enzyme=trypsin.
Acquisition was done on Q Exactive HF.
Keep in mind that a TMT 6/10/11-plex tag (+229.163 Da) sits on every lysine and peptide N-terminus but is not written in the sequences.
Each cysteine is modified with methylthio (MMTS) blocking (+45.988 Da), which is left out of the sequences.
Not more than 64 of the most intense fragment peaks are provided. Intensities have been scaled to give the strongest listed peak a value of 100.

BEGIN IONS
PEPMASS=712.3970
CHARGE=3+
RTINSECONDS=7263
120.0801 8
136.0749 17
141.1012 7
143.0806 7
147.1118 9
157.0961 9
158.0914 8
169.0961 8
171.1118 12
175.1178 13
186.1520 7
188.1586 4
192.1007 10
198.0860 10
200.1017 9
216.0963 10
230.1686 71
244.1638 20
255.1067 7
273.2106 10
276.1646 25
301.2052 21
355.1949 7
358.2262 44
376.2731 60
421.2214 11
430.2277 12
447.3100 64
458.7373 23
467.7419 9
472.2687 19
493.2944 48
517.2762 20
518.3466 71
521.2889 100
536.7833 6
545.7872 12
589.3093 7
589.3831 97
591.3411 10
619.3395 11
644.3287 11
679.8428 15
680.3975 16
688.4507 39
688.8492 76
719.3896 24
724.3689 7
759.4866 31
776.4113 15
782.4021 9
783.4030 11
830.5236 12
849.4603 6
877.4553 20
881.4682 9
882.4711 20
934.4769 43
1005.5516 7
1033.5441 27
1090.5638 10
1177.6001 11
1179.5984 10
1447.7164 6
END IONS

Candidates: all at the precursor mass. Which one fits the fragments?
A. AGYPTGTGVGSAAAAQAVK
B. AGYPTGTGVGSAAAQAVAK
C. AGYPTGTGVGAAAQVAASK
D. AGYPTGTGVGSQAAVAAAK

D: AGYPTGTGVGSQAAVAAAK. Compare the matched b and y ions: 12 for A, 13 for B, 11 for C and 18 for D.

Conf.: secure, 99%
Identified fragments: imm(Y) (136.0749), int AA (143.0806), int GV (157.0961), int AV (171.1118), int SQ-18 (198.0860), int QA (200.1017), int SQ (216.0963), intact tag (230.1686), a1 (273.2106), b1 (301.2052), b2 (358.2262), y1 (376.2731), y2 (447.3100), a3 (493.2944), y3 (518.3466), b3 (521.2889), y4 (589.3831), y5 (688.4507), b5 (719.3896), y6 (759.4866), b6 (776.4113), y7 (830.5236), a7 (849.4603), b7 (877.4553), b8 (934.4769), a9 (1005.5516), b9 (1033.5441), b10 (1090.5638), b11 (1177.6001), b14 (1447.7164)